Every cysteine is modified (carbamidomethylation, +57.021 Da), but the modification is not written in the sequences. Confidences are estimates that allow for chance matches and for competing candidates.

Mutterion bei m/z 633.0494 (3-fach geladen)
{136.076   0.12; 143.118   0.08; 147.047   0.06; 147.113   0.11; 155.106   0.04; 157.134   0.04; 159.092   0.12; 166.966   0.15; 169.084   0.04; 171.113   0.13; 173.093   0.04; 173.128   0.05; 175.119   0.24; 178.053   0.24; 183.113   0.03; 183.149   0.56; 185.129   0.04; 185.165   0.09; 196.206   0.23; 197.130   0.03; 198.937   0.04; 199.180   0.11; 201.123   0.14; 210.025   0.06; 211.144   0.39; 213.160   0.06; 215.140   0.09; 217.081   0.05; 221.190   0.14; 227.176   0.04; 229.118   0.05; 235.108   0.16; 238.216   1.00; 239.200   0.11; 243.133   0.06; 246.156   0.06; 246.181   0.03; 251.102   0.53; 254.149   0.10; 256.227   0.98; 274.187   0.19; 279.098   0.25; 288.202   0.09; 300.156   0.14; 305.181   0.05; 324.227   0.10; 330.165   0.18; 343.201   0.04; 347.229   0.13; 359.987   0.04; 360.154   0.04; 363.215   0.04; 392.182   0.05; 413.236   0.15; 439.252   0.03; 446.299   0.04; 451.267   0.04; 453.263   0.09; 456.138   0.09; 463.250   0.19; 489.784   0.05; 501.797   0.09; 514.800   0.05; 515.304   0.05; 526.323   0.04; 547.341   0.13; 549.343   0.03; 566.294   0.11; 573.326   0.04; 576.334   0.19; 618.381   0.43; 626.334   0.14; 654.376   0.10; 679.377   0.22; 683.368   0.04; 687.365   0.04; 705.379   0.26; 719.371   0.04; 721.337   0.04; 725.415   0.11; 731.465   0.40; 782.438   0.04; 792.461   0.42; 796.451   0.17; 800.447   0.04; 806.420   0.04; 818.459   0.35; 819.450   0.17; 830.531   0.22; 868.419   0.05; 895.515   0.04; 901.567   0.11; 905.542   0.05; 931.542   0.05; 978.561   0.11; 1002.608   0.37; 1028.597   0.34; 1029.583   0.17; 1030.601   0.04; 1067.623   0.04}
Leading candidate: LGELIQAAVTAVLATVTVK (very high)
Modifications: none; Mass error: -1.7 ppm; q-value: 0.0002; From protein: Uncharacterized protein (FRAAL2787, Q0RM21); Protein positions: 176-194; Order not shown by the fragments: L1-G2
Ions assigned: 143.118 [a2], 147.113 [y1], 171.113 [b2], 215.140 [y4-NH3++], 246.181 [y2], 300.156 [b3], 347.229 [y3], 413.236 [b4], 446.299 [y4], 526.323 [b5], 547.341 [y5], 618.381 [y6], 654.376 [b6], 725.415 [b7], 731.465 [y7], 796.451 [b8], 830.531 [y8], 895.515 [b9], 901.567 [y9], 978.561 [b10-H2O], 1002.608 [y10], 1067.623 [b11]
Another precursor seems to contribute: DYLTDLFPILELGTSAK (3+, m/z 632.67): 279.098 [b2], 305.181 [y3], 392.182 [b3], 463.250 [y5], 576.334 [y6], 705.379 [y7], 721.337 [b6], 818.459 [y8], 931.542 [y9], 1028.597 [y10]

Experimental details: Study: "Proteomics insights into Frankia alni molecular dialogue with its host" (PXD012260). Origin (species): Frankia alni ACN14a. Sample conditions: strain: ACN14a. Protease: trypsin. Instrument of acquisition: Q Exactive.